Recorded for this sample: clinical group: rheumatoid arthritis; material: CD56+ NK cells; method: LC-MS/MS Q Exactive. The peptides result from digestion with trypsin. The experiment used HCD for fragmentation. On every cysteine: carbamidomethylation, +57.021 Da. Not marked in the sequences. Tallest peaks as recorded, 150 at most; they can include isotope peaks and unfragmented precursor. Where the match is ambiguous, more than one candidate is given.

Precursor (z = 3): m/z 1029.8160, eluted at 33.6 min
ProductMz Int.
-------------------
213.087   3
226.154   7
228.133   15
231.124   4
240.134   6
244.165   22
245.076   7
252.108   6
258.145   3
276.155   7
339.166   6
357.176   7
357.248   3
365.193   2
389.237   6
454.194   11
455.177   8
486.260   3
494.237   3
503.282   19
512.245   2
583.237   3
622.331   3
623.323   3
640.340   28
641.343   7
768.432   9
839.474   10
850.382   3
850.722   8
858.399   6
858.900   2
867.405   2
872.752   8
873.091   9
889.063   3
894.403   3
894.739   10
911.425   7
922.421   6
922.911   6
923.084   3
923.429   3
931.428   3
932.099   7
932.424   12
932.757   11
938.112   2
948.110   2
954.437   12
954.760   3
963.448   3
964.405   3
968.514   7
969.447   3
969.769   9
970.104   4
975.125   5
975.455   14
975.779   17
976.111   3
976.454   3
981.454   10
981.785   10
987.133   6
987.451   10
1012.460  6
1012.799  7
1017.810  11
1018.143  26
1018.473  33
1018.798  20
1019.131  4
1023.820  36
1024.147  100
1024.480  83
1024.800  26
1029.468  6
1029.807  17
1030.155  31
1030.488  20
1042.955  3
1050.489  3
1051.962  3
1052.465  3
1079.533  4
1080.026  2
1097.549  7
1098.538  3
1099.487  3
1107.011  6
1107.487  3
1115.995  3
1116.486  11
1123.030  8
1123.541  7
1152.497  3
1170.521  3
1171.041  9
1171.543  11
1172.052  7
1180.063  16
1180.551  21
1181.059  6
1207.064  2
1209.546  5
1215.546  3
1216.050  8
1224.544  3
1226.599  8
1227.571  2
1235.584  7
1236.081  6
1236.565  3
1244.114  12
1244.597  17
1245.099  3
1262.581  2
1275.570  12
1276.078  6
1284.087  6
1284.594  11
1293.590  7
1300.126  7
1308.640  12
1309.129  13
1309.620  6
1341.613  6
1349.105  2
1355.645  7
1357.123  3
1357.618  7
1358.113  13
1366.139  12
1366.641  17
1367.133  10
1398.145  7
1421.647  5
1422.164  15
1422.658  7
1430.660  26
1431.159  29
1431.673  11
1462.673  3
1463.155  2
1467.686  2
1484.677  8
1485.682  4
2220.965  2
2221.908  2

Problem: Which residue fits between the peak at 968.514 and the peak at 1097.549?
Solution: The gap comes to 129.035. The residue that fits is glutamate (E), residue mass 129.043.

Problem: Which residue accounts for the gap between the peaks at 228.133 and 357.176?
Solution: gap=129.043; residue=glutamate (E); residue mass=129.043

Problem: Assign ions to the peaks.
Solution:
276.155 → y2 +EK
389.237 → y3 +L
503.282 → y4 +N
640.340 → y5 +H
768.432 → y6 +K
839.474 → y7 +A
968.514 → y8 +E
1097.549 → y9 +E
1226.599 → y10 +E
1355.645 → y11 +E
1484.677 → y12 +E
1079.533 → y17++
1123.030 → y18++ +S
1180.063 → y19++ +N
1244.114 → y20++ +K
1308.640 → y21++ +E
1366.139 → y22++ +D
1430.660 → y23++ +E
987.133 → y24+++ +V
228.133 → b2 +QV
357.176 → b3 +E
931.428 → b15++
1224.544 → b20++
258.145 → y2-H2O
486.260 → y4-NH3
622.331 → y5-H2O
623.323 → y5-NH3
1171.041 → y19-H2O++
1235.584 → y20-NH3++
1300.126 → y21-NH3++
1357.123 → y22-H2O++
1357.618 → y22-NH3++
1421.647 → y23-H2O++
1422.164 → y23-NH3++
339.166 → b3-H2O
454.194 → b4-H2O
455.177 → b4-NH3
583.237 → b5-H2O
858.399 → b14-NH3++
922.421 → b15-H2O++
922.911 → b15-NH3++
987.451 → b16-NH3++
1051.962 → b17-NH3++
1115.995 → b18-H2O++
1116.486 → b18-NH3++
1215.546 → b20-H2O++
1216.050 → b20-NH3++
1284.087 → b21-H2O++
1284.594 → b21-NH3++
1341.613 → b22-NH3++
1398.145 → b23-NH3++
1462.673 → b24-NH3++
1023.820 → precursor-H2O+++
1024.147 → precursor-NH3+++
245.076 → internal ED
252.108 → internal HN
365.193 → internal HNL
494.237 → internal HNLE
641.343 → y5 13C
858.900 → b14-NH3++ 13C
1024.480 → precursor-NH3+++ 13C
1052.465 → b17-NH3++ 13C
1080.026 → y17++ 13C
1123.541 → y18++ 13C
1171.543 → y19-H2O++ 13C
1172.052 → y19-H2O++ 13C2
1236.081 → y20-NH3++ 13C
1358.113 → y22-NH3++ 13C
1366.641 → y22++ 13C
1367.133 → y22++ 13C2
1422.658 → y23-NH3++ 13C
1431.159 → y23++ 13C
1431.673 → y23++ 13C2
1485.682 → y12 13C

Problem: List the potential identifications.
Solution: QVEDEKNSFREQLEEEEEAKHNLEK, 99%